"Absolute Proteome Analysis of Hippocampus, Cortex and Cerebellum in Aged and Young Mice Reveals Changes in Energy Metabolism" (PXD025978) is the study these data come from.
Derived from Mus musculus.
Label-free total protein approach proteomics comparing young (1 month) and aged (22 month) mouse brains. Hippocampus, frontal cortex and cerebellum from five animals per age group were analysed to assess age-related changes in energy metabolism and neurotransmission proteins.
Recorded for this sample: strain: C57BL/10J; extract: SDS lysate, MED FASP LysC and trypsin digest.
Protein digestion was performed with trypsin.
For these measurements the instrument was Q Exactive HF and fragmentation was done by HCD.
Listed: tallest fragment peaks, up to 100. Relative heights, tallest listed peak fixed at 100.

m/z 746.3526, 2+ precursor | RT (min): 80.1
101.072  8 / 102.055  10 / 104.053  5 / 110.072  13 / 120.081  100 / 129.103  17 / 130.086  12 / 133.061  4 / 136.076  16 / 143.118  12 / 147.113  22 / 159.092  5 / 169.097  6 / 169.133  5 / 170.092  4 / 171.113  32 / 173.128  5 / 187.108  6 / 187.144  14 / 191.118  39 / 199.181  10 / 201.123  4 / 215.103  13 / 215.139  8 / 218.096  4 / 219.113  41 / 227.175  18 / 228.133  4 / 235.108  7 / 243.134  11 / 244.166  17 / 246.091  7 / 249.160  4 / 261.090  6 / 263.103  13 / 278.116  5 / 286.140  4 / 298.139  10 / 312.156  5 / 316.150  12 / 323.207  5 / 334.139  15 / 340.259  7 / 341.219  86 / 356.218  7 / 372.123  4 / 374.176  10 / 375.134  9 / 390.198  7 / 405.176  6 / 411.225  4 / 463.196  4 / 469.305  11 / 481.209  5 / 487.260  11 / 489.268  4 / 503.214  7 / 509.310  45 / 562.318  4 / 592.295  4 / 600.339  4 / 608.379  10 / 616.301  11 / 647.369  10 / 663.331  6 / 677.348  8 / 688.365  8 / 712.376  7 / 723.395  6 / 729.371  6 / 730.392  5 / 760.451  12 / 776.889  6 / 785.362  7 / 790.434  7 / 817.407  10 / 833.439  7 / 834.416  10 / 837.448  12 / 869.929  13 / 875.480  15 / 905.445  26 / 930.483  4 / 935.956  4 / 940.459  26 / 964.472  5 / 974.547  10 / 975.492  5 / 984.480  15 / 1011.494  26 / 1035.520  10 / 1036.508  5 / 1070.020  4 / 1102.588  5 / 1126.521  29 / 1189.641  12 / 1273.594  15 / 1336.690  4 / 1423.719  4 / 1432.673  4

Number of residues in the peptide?
The peptide has 14 residues.

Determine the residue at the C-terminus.
Lysine, i.e. K.

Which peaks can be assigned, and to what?
immonium F (120.081) | y1-H2O (129.103) | y1-NH3 (130.086) | y1 (147.113) | internal-PA (169.097) | internal-DV-CO (187.108) | a2 (191.118) | internal-DV (215.103) | b2 (219.113) | internal-FD-CO (235.108) | y2 (244.166) | internal-FD (263.103) | internal-DVP (312.156) | y3-H2O (323.207) | internal-AFD (334.139) | y3 (341.219) | internal-AFDA (405.176) | b4-H2O (463.196) | b4 (481.209) | y5 (509.310) | y6 (608.379) | y8 (837.448) | y9 (940.459) | y10 (1011.494) | y11 (1126.521) | y12 (1273.594)

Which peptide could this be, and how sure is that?
FAFDACNDVPAPPK 99%

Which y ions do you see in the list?
y1, y2, y3, y5, y6, y8, y9, y10, y11 and y12.

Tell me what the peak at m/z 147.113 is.
The annotation at m/z 147.113 is y1, which stands for the last residue (K), charge 1+.

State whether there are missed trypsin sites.
No missed sites.